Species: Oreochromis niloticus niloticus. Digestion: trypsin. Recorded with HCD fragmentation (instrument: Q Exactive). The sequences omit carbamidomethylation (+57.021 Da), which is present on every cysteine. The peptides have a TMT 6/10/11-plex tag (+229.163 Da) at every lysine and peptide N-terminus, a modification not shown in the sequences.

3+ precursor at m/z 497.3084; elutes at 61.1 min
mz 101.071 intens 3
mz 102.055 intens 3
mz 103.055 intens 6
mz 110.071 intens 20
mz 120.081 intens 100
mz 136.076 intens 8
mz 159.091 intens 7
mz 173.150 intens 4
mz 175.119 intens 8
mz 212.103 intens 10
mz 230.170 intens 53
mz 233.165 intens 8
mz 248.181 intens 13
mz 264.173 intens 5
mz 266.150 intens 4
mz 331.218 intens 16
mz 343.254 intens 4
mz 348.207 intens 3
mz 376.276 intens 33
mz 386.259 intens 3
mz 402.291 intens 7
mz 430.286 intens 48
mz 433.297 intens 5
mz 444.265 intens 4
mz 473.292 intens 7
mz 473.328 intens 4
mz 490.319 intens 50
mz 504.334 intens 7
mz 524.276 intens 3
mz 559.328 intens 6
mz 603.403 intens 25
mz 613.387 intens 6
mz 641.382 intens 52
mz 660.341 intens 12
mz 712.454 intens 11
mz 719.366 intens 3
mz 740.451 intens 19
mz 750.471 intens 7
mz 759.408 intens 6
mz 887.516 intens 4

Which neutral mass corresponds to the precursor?
1488.903 Da, i.e. (m/z − 1.00728) × 3.

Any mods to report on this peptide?
No, none.

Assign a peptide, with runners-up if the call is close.
TVPNVFINK, probability 99%

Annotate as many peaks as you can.
imm(F) = 120.081, int PN = 212.103, cleaved tag = 230.170, b1 = 331.218, y1 = 376.276, a2 = 402.291, b2 = 430.286, y2-17 = 473.292, y2 = 490.319, y3 = 603.403, a4 = 613.387, b4 = 641.382, a5 = 712.454, b5 = 740.451, y4 = 750.471, b6 = 887.516

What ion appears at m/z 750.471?
The peak at m/z 750.471 is y4: the last 4 residues (FINK), charge 1+.

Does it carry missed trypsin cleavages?
None were missed.